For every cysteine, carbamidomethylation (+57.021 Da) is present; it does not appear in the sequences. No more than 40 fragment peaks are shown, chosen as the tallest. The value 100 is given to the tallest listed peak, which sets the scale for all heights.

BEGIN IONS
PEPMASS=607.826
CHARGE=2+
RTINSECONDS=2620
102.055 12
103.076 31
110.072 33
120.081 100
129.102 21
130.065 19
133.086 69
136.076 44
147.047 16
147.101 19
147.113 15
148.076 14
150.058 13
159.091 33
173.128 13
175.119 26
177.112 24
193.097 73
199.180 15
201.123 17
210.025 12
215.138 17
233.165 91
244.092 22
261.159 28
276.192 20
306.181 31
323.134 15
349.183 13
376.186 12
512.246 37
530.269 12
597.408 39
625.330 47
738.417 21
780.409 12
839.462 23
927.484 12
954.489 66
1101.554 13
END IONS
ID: LFDTLLYSSR
Conf.: 99%
Mods: none
Cleavages seen: 8 of 9
Order not fixed by the main ion series: none
Explained peaks: 120.081 (Imm-F), 233.165 (a2), 954.489 (y8), 625.330 (y5), 136.076 (Imm-Y), 512.246 (y4), 261.159 (b2), 175.119 (y1), 839.462 (y7), 738.417 (y6), 215.138 (int(TL)), 349.183 (y3), 1101.554 (y9), 376.186 (b3)

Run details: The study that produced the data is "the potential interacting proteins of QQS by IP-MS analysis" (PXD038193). Species sampled: Arabidopsis thaliana. Sample details: material: anthers; time: flower stage 12-15; genotype: QQS overexpression (35S:QQS-Flag); extract: anti-FLAG immunoprecipitation. Proteolytic enzyme: trypsin. The mass spectrometer used was LTQ, with HCD as the fragmentation method.